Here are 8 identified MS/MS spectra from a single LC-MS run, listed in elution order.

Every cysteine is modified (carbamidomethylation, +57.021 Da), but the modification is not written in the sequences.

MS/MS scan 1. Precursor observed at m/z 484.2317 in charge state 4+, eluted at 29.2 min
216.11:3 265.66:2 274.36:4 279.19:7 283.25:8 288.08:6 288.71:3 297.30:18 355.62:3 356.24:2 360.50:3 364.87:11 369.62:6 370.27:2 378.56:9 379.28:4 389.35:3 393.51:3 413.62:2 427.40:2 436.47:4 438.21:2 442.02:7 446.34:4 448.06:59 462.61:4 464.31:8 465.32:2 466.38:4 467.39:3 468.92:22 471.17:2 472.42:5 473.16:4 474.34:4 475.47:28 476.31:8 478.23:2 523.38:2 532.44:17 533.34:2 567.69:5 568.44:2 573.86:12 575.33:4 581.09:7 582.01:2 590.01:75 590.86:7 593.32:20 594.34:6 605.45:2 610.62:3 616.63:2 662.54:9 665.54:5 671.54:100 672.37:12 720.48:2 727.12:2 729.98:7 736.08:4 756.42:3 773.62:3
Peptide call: SKFTEYDNKTDESIEK
Conf.: almost certain, 99%
Annotation:
216.11 3 b2
265.66 2 unassigned
274.36 4 unassigned
279.19 7 unassigned
283.25 8 unassigned
288.08 6 unassigned
288.71 3 unassigned
297.30 18 b5^2
355.62 3 unassigned
356.24 2 unassigned
360.50 3 unassigned
364.87 11 unassigned
369.62 6 unassigned
370.27 2 unassigned
378.56 9 b6^2
379.28 4 unassigned
389.35 3 y3
393.51 3 unassigned
413.62 2 unassigned
427.40 2 unassigned
436.47 4 unassigned
438.21 2 unassigned
442.02 7 unassigned
446.34 4 unassigned
448.06 59 y11^3
462.61 4 unassigned
464.31 8 b4
465.32 2 b4 M+1
466.38 4 unassigned
467.39 3 unassigned
468.92 22 unassigned
471.17 2 unassigned
472.42 5 unassigned
473.16 4 unassigned
474.34 4 unassigned
475.47 28 y8^2
476.31 8 unassigned
478.23 2 unassigned
523.38 2 unassigned
532.44 17 y9^2
533.34 2 unassigned
567.69 5 unassigned
568.44 2 unassigned
573.86 12 y14^3
575.33 4 unassigned
581.09 7 unassigned
582.01 2 unassigned
590.01 75 y10^2
590.86 7 unassigned
593.32 20 b5
594.34 6 b5 M+1
605.45 2 y5
610.62 3 unassigned
616.63 2 unassigned
662.54 9 y11-H2O^2
665.54 5 unassigned
671.54 100 y11^2
672.37 12 unassigned
720.48 2 y6
727.12 2 unassigned
729.98 7 unassigned
736.08 4 unassigned
756.42 3 b6
773.62 3 unassigned

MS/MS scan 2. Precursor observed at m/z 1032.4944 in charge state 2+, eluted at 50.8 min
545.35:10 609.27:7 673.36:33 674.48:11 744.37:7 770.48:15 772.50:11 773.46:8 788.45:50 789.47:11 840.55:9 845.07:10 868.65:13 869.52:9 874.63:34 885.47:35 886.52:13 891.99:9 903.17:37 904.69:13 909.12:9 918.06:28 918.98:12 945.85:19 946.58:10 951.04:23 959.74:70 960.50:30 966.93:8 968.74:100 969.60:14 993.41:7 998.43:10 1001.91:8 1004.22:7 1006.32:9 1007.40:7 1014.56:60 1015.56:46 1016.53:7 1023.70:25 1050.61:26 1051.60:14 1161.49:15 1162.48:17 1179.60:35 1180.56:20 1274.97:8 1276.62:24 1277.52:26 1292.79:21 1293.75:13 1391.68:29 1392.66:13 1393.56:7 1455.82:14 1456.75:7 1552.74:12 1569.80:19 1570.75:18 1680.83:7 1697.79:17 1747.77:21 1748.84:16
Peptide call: GATHQNYIEFDDRAEGIK
Conf.: almost certain, 99%
Annotation:
545.35 10 unassigned
609.27 7 b6
673.36 33 y6
674.48 11 y6 M+1
744.37 7 a7
770.48 15 y7-H2O
772.50 11 b7
773.46 8 unassigned
788.45 50 y7
789.47 11 y7 M+1
840.55 9 y14-H2O^2
845.07 10 unassigned
868.65 13 unassigned
869.52 9 unassigned
874.63 34 b15^2
885.47 35 b8
886.52 13 unassigned
891.99 9 unassigned
903.17 37 b16^2
904.69 13 unassigned
909.12 9 y15-H2O^2
918.06 28 y15^2
918.98 12 unassigned
945.85 19 unassigned
946.58 10 unassigned
951.04 23 unassigned
959.74 70 b17^2 or y16-H2O^2
960.50 30 unassigned
966.93 8 unassigned
968.74 100 y16^2
969.60 14 unassigned
993.41 7 unassigned
998.43 10 unassigned
1001.91 8 unassigned
1004.22 7 y17^2
1006.32 9 unassigned
1007.40 7 unassigned
1014.56 60 b9
1015.56 46 b9 M+1
1016.53 7 unassigned
1023.70 25 precursor-H2O^2
1050.61 26 y9
1051.60 14 y9 M+1
1161.49 15 b10
1162.48 17 unassigned
1179.60 35 y10
1180.56 20 y10 M+1
1274.97 8 unassigned
1276.62 24 b11
1277.52 26 unassigned
1292.79 21 y11
1293.75 13 y11 M+1
1391.68 29 b12
1392.66 13 b12 M+1
1393.56 7 unassigned
1455.82 14 y12
1456.75 7 y12 M+1
1552.74 12 y13-NH3
1569.80 19 y13
1570.75 18 y13 M+1
1680.83 7 y14-NH3
1697.79 17 y14
1747.77 21 b15
1748.84 16 b15 M+1

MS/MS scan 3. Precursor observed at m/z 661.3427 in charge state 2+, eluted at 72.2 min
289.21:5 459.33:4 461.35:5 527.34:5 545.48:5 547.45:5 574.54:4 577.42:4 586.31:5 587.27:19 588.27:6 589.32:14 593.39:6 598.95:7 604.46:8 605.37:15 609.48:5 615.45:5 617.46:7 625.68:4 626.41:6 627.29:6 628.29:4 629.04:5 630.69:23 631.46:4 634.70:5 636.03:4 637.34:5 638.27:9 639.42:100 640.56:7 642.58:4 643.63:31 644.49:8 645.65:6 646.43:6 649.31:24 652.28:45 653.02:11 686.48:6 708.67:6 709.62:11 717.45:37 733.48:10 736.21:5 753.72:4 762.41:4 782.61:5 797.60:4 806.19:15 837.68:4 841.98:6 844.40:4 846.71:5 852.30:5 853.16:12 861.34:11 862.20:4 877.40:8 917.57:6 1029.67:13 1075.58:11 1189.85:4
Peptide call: YLQSIQQTLNN
Conf.: almost certain, 99%
Annotation:
289.21 5 unassigned
459.33 4 unassigned
461.35 5 y4
527.34 5 unassigned
545.48 5 unassigned
547.45 5 unassigned
574.54 4 unassigned
577.42 4 unassigned
586.31 5 unassigned
587.27 19 b5-H2O
588.27 6 unassigned
589.32 14 y5
593.39 6 unassigned
598.95 7 unassigned
604.46 8 unassigned
605.37 15 b5
609.48 5 unassigned
615.45 5 unassigned
617.46 7 unassigned
625.68 4 unassigned
626.41 6 unassigned
627.29 6 unassigned
628.29 4 unassigned
629.04 5 unassigned
630.69 23 unassigned
631.46 4 unassigned
634.70 5 unassigned
636.03 4 unassigned
637.34 5 unassigned
638.27 9 unassigned
639.42 100 unassigned
640.56 7 unassigned
642.58 4 unassigned
643.63 31 unassigned
644.49 8 unassigned
645.65 6 unassigned
646.43 6 unassigned
649.31 24 unassigned
652.28 45 precursor-H2O^2
653.02 11 unassigned
686.48 6 unassigned
708.67 6 unassigned
709.62 11 unassigned
717.45 37 y6
733.48 10 b6
736.21 5 unassigned
753.72 4 unassigned
762.41 4 unassigned
782.61 5 unassigned
797.60 4 unassigned
806.19 15 unassigned
837.68 4 unassigned
841.98 6 unassigned
844.40 4 b7-NH3
846.71 5 unassigned
852.30 5 unassigned
853.16 12 unassigned
861.34 11 b7
862.20 4 b7 M+1
877.40 8 unassigned
917.57 6 y8
1029.67 13 unassigned
1075.58 11 b9
1189.85 4 unassigned

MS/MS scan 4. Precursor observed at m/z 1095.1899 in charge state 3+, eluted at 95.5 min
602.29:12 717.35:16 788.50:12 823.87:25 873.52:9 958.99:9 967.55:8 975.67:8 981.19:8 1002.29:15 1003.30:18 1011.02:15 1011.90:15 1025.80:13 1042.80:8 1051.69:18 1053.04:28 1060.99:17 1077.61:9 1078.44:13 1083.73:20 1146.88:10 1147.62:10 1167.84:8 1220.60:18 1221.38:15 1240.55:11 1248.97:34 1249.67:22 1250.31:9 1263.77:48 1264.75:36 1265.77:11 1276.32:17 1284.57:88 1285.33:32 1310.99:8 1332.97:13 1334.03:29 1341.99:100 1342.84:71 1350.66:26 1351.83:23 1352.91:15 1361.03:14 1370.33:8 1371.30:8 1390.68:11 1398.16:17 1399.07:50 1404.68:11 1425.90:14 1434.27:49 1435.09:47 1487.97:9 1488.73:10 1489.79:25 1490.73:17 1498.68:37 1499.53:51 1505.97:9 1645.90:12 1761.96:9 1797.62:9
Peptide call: CKEAIDAGFTSVMIDASHSPFEENVATTKK
Conf.: highly likely, 90%
Annotation:
602.29 12 b5
717.35 16 b6
788.50 12 b7
823.87 25 y15^2
873.52 9 y8-NH3
958.99 9 unassigned
967.55 8 b18^2
975.67 8 unassigned
981.19 8 unassigned
1002.29 15 unassigned
1003.30 18 y18^2
1011.02 15 b19^2
1011.90 15 unassigned
1025.80 13 unassigned
1042.80 8 unassigned
1051.69 18 unassigned
1053.04 28 unassigned
1060.99 17 unassigned
1077.61 9 unassigned
1078.44 13 unassigned
1083.73 20 unassigned
1146.88 10 y21^2
1147.62 10 unassigned
1167.84 8 unassigned
1220.60 18 unassigned
1221.38 15 unassigned
1240.55 11 unassigned
1248.97 34 y23^2
1249.67 22 unassigned
1250.31 9 unassigned
1263.77 48 y11
1264.75 36 y11 M+1
1265.77 11 unassigned
1276.32 17 unassigned
1284.57 88 y24^2
1285.33 32 unassigned
1310.99 8 b24-NH3^2
1332.97 13 unassigned
1334.03 29 unassigned
1341.99 100 y25^2
1342.84 71 unassigned
1350.66 26 y12
1351.83 23 y12 M+1
1352.91 15 unassigned
1361.03 14 unassigned
1370.33 8 unassigned
1371.30 8 unassigned
1390.68 11 unassigned
1398.16 17 y26^2
1399.07 50 unassigned
1404.68 11 unassigned
1425.90 14 unassigned
1434.27 49 unassigned
1435.09 47 unassigned
1487.97 9 y13
1488.73 10 unassigned
1489.79 25 unassigned
1490.73 17 unassigned
1498.68 37 y28^2
1499.53 51 unassigned
1505.97 9 unassigned
1645.90 12 y15
1761.96 9 unassigned
1797.62 9 unassigned

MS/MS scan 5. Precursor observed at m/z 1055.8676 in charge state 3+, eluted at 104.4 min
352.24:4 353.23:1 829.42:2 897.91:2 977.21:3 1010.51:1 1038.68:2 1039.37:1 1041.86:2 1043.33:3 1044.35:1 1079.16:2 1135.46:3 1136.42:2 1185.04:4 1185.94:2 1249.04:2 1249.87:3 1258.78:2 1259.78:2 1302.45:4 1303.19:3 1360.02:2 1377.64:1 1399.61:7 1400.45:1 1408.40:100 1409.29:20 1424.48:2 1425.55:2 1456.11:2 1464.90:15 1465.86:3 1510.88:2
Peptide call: THIPDSFVIAGNVGTPEGVRELENAGADATK
Conf.: highly likely, 90%
Annotation:
352.24 4 b3
353.23 1 b3 M+1
829.42 2 unassigned
897.91 2 unassigned
977.21 3 unassigned
1010.51 1 unassigned
1038.68 2 unassigned
1039.37 1 unassigned
1041.86 2 unassigned
1043.33 3 y21^2
1044.35 1 unassigned
1079.16 2 unassigned
1135.46 3 y23^2
1136.42 2 unassigned
1185.04 4 y24^2
1185.94 2 unassigned
1249.04 2 unassigned
1249.87 3 unassigned
1258.78 2 unassigned
1259.78 2 unassigned
1302.45 4 unassigned
1303.19 3 unassigned
1360.02 2 unassigned
1377.64 1 unassigned
1399.61 7 unassigned
1400.45 1 unassigned
1408.40 100 unassigned
1409.29 20 unassigned
1424.48 2 unassigned
1425.55 2 unassigned
1456.11 2 unassigned
1464.90 15 unassigned
1465.86 3 unassigned
1510.88 2 unassigned

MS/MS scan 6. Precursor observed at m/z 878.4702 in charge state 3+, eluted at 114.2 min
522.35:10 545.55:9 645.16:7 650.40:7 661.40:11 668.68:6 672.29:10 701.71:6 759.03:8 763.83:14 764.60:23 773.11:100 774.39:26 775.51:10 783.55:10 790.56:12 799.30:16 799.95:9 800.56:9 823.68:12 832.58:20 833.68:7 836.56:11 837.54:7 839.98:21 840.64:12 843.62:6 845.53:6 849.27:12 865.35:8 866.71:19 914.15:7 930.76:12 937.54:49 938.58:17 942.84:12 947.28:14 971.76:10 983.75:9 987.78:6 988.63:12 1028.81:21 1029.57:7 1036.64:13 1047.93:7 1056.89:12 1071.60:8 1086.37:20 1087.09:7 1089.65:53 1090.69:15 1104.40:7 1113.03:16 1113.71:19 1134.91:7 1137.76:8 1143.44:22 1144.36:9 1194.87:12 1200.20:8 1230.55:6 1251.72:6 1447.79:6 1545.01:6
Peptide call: RYDIIIVDTPPVNTVTDAQLYAR
Conf.: almost certain, 99%
Annotation:
522.35 10 y4
545.55 9 b9^2
645.16 7 unassigned
650.40 7 y5
661.40 11 b5
668.68 6 unassigned
672.29 10 unassigned
701.71 6 unassigned
759.03 8 unassigned
763.83 14 unassigned
764.60 23 unassigned
773.11 100 y14^2
774.39 26 b6
775.51 10 b6 M+1
783.55 10 unassigned
790.56 12 b14-H2O^2
799.30 16 b14^2
799.95 9 unassigned
800.56 9 unassigned
823.68 12 y15^2
832.58 20 unassigned
833.68 7 unassigned
836.56 11 y7
837.54 7 y7 M+1
839.98 21 b15-H2O^2
840.64 12 unassigned
843.62 6 unassigned
845.53 6 a7
849.27 12 b15^2
865.35 8 unassigned
866.71 19 unassigned
914.15 7 unassigned
930.76 12 y17^2
937.54 49 y8
938.58 17 y8 M+1
942.84 12 unassigned
947.28 14 unassigned
971.76 10 unassigned
983.75 9 b18-H2O^2
987.78 6 unassigned
988.63 12 b8
1028.81 21 unassigned
1029.57 7 unassigned
1036.64 13 y9
1047.93 7 unassigned
1056.89 12 b19^2
1071.60 8 b9-H2O
1086.37 20 unassigned
1087.09 7 unassigned
1089.65 53 b9
1090.69 15 b9 M+1
1104.40 7 unassigned
1113.03 16 b20^2
1113.71 19 unassigned
1134.91 7 unassigned
1137.76 8 y10
1143.44 22 unassigned
1144.36 9 unassigned
1194.87 12 b21^2
1200.20 8 unassigned
1230.55 6 unassigned
1251.72 6 y11
1447.79 6 y13
1545.01 6 y14

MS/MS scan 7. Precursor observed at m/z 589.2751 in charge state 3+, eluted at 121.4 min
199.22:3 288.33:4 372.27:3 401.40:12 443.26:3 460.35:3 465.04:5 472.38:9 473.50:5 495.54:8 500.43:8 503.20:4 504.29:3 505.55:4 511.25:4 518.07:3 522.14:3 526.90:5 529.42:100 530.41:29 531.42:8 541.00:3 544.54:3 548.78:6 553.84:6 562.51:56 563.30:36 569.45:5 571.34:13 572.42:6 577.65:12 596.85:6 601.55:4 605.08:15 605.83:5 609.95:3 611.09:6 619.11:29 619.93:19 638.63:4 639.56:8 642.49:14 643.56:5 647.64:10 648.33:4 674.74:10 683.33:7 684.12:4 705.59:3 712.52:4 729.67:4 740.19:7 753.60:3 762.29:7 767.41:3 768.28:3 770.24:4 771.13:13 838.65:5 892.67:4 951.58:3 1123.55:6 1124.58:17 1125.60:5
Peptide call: ETSAPM[Oxidation]CNDTLELLR
Conf.: highly likely, 90%
Annotation:
199.22 3 unassigned
288.33 4 y2
372.27 3 unassigned
401.40 12 y3
443.26 3 unassigned
460.35 3 unassigned
465.04 5 unassigned
472.38 9 unassigned
473.50 5 unassigned
495.54 8 unassigned
500.43 8 unassigned
503.20 4 unassigned
504.29 3 unassigned
505.55 4 unassigned
511.25 4 unassigned
518.07 3 unassigned
522.14 3 unassigned
526.90 5 unassigned
529.42 100 unassigned
530.41 29 unassigned
531.42 8 unassigned
541.00 3 unassigned
544.54 3 unassigned
548.78 6 unassigned
553.84 6 unassigned
562.51 56 b10^2
563.30 36 unassigned
569.45 5 unassigned
571.34 13 unassigned
572.42 6 unassigned
577.65 12 unassigned
596.85 6 unassigned
601.55 4 unassigned
605.08 15 unassigned
605.83 5 unassigned
609.95 3 unassigned
611.09 6 unassigned
619.11 29 b11^2
619.93 19 unassigned
638.63 4 unassigned
639.56 8 unassigned
642.49 14 unassigned
643.56 5 unassigned
647.64 10 unassigned
648.33 4 unassigned
674.74 10 unassigned
683.33 7 b12^2
684.12 4 unassigned
705.59 3 unassigned
712.52 4 unassigned
729.67 4 unassigned
740.19 7 unassigned
753.60 3 unassigned
762.29 7 unassigned
767.41 3 unassigned
768.28 3 unassigned
770.24 4 unassigned
771.13 13 unassigned
838.65 5 unassigned
892.67 4 unassigned
951.58 3 unassigned
1123.55 6 b10
1124.58 17 unassigned
1125.60 5 unassigned

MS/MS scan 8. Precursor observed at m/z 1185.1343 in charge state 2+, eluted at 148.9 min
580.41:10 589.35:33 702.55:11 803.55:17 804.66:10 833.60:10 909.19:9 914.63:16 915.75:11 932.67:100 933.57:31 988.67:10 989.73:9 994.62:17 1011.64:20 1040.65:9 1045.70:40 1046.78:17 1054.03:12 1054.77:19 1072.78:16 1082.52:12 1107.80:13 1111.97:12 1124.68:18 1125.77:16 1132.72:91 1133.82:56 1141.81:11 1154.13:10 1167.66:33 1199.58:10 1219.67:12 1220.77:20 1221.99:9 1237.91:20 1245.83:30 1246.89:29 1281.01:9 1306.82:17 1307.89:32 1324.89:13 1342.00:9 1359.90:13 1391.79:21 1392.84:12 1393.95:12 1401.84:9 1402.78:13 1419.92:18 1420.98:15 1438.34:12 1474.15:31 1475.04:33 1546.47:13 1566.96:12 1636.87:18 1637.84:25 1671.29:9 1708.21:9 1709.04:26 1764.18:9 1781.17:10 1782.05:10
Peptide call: IIYNSAAYDLLSIETLSDLVR
Conf.: almost certain, 99%
Annotation:
580.41 10 unassigned
589.35 33 y5
702.55 11 y6
803.55 17 y7
804.66 10 y7 M+1
833.60 10 unassigned
909.19 9 unassigned
914.63 16 y8-H2O
915.75 11 y8-H2O M+1
932.67 100 y8
933.57 31 y8 M+1
988.67 10 unassigned
989.73 9 unassigned
994.62 17 b9-NH3
1011.64 20 b9
1040.65 9 unassigned
1045.70 40 y9
1046.78 17 y9 M+1
1054.03 12 unassigned
1054.77 19 unassigned
1072.78 16 unassigned
1082.52 12 unassigned
1107.80 13 unassigned
1111.97 12 unassigned
1124.68 18 b10
1125.77 16 unassigned
1132.72 91 y10
1133.82 56 y10 M+1
1141.81 11 unassigned
1154.13 10 unassigned
1167.66 33 unassigned
1199.58 10 unassigned
1219.67 12 b11-H2O
1220.77 20 b11-NH3
1221.99 9 unassigned
1237.91 20 b11
1245.83 30 y11
1246.89 29 y11 M+1
1281.01 9 unassigned
1306.82 17 b12-H2O
1307.89 32 unassigned
1324.89 13 b12
1342.00 9 unassigned
1359.90 13 unassigned
1391.79 21 unassigned
1392.84 12 unassigned
1393.95 12 unassigned
1401.84 9 unassigned
1402.78 13 unassigned
1419.92 18 b13-H2O
1420.98 15 b13-H2O M+1
1438.34 12 unassigned
1474.15 31 y13
1475.04 33 y13 M+1
1546.47 13 unassigned
1566.96 12 b14
1636.87 18 y14
1637.84 25 unassigned
1671.29 9 unassigned
1708.21 9 y15
1709.04 26 unassigned
1764.18 9 unassigned
1781.17 10 b16
1782.05 10 b16 M+1

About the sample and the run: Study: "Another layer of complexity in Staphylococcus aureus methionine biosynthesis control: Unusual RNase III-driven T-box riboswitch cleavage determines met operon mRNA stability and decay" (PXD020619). The sample is from Staphylococcus aureus subsp. aureus str. Newman. Digestion enzyme: trypsin. Fragmented using CID. Fragment m/z values are accurate only to about 0.5.